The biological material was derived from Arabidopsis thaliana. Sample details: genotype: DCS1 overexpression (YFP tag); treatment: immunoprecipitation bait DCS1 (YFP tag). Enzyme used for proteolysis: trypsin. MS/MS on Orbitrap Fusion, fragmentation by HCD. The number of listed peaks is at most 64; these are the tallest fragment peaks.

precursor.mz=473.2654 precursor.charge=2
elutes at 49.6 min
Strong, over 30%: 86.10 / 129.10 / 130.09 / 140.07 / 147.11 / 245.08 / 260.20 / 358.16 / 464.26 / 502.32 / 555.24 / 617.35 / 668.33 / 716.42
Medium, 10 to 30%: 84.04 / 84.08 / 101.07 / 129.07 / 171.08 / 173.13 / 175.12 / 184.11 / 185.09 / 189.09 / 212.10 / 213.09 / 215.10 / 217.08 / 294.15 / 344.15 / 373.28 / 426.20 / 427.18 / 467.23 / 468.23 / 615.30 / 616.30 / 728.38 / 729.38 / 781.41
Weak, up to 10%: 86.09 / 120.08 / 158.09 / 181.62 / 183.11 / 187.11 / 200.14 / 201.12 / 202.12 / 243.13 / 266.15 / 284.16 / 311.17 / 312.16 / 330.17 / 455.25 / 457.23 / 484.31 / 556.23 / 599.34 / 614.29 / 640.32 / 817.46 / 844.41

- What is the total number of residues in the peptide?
  Residues: 8.

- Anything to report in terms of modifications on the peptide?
  No.

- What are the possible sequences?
  QTVDELLK 99%

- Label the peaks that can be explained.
  y1 147.11
y2 260.20
y3 373.28
y4 502.32
y5 617.35
y6 716.42
y7 817.46
y1-H2O 129.10
y1-NH3 130.09
y4-H2O 484.31
y5-H2O 599.34
b2-H2O 212.10
b2-NH3 213.09
b3-H2O 311.17
b3-NH3 312.16
b4-H2O 426.20
b4-NH3 427.18
b5-H2O 555.24
b5-NH3 556.23
b6-H2O 668.33
b7-H2O 781.41
a1 101.07
a2 202.12
p-H2O++ 464.26
internal TV-CO 173.13
internal TV-H2O 183.11
internal VD-CO 187.11
internal TV 201.12
internal VD 215.10
internal DE-CO 217.08
internal EL 243.13
internal DE 245.08
internal VDE 344.15
internal DEL 358.16
internal VDEL 457.23
immonium E-H2O 84.04
immonium K-NH3 84.08
immonium L/I 86.10

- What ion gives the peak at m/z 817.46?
  m/z 817.46 corresponds to y7, i.e. the last 7 residues (TVDELLK), charge 1+.